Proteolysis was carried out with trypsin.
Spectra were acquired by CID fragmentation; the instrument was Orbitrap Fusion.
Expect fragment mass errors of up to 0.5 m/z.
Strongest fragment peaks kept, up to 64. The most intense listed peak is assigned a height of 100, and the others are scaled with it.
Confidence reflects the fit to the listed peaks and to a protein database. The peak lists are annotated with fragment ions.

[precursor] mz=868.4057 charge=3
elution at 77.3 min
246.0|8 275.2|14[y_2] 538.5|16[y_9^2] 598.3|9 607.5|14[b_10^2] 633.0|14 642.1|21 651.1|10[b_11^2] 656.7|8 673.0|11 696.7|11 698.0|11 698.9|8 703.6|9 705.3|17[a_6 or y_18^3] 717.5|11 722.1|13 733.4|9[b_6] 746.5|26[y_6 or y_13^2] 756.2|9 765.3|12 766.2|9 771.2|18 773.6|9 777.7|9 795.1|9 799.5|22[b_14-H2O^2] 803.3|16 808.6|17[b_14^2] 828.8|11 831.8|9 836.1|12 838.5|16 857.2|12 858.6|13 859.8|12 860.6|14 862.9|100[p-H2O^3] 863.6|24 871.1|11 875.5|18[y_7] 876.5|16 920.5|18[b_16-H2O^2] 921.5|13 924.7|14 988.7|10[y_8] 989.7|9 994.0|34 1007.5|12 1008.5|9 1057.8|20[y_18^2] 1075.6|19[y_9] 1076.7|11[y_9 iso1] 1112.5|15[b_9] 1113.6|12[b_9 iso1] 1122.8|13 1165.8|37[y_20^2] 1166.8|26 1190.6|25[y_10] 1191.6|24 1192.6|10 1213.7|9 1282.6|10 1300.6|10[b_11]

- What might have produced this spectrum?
  C[Carbamidomethyl]LSEKDTYDTSIDSLEENLDKK
Match confidence: almost certain, 99%
Next best: none close

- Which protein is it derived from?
  Isoform 3 of Ligand-dependent corepressor (LCOR, Q96JN0-3), residues 782 to 803.

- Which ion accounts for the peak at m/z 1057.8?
  mz=1057.8; ion=y_18^2; description=the last 18 residues (KDTYDTSIDSLEENLDKK), charge 2+

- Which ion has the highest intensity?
  The signal at m/z 862.9 is annotated p-H2O^3: the whole peptide after loss of water.

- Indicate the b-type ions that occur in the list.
  b6, b9, b10, b11 and b14.